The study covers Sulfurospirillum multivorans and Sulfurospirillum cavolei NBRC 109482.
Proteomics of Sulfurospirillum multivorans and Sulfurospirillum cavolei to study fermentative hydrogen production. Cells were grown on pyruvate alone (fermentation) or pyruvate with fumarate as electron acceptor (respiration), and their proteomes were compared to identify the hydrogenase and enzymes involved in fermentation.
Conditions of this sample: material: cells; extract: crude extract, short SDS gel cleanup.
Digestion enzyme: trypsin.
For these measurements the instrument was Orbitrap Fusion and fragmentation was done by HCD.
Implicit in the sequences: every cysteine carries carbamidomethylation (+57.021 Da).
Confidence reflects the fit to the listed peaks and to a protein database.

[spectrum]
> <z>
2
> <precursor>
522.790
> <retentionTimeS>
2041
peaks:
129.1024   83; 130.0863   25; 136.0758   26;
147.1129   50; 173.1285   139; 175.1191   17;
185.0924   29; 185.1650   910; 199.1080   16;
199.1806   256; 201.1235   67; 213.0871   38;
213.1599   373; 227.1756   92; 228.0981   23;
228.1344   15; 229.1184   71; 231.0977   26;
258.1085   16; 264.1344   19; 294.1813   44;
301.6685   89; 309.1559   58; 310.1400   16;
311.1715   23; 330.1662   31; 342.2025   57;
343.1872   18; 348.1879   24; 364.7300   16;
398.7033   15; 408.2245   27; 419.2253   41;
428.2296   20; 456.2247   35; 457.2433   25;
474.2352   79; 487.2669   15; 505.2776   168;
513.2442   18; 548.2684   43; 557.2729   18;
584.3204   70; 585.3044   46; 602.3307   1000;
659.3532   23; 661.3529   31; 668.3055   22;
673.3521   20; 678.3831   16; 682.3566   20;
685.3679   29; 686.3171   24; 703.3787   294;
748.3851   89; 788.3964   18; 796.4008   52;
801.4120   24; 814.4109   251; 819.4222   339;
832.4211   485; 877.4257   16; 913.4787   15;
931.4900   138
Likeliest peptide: IVETPPNFK
Certainty: 99%
Formula: C49H77N11O14; Theoretical neutral mass: 1043.5651 Da; Explained intensity: 72%; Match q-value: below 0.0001; Residues whose order the peaks leave open: none
Assigned peaks:
m/z 147.11: y1
m/z 294.18: y2
m/z 408.22: y3
m/z 505.28: y4
m/z 602.33: y5
m/z 301.67: y5(2+)
m/z 703.38: y6
m/z 832.42: y7
m/z 931.49: y8
m/z 213.16: b2
m/z 342.20: b3
m/z 129.10: y1-H2O
m/z 130.09: y1-NH3
m/z 487.27: y4-H2O
m/z 585.30: y5-NH3
m/z 685.37: y6-H2O
m/z 343.19: y6-H2O(2+)
m/z 814.41: y7-H2O
m/z 913.48: y8-H2O
m/z 457.24: y8-H2O(2+)
m/z 185.17: a2
m/z 199.11: internal TP
m/z 201.12: internal VE-CO
m/z 213.09: internal ET-H2O
m/z 229.12: internal VE
m/z 231.10: internal ET
m/z 309.16: internal PPN
m/z 330.17: internal VET
m/z 456.22: internal PPNF